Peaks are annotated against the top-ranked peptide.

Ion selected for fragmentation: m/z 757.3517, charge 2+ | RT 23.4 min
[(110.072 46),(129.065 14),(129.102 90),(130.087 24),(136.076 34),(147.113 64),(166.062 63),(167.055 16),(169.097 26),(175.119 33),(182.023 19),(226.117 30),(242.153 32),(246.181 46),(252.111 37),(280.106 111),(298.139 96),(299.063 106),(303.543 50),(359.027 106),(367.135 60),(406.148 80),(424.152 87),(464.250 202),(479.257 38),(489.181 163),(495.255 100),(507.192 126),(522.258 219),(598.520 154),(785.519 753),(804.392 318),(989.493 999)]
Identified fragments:
147.113 y1
246.181 y2
464.250 y4
989.493 y9
495.255 y9(2+)
166.062 b1
280.106 b2
367.135 b3
424.152 b4
129.102 y1-18
130.087 y1-17
804.392 y7-17
406.148 b4-18
507.192 b5-18
252.111 a2
169.097 int(PA)
298.139 int(PAE)
110.072 imm H
Top candidate: (+27.99)-HNSGTPAEIDSMVK
Posterior probability: 90%
Elemental formula: C62H100N18O24S | Theoretical neutral mass: 1512.6879 Da | Intensity explained: 59% | Protein: Glycine cleavage system P protein (CHLRE_12g534800v5, A8IVM9) | Location: 84-97 | Species: Chlamydomonas reinhardtii | Precursor neutral mass: 1512.689 Da

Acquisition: Derived from Chlamydomonas reinhardtii. Experimental condition: material: cells, membrane-enriched pellet; treatment: UV-B; time: 16 h; medium: High Salt Medium. Digestion: trypsin. The instrument was Q Exactive HF.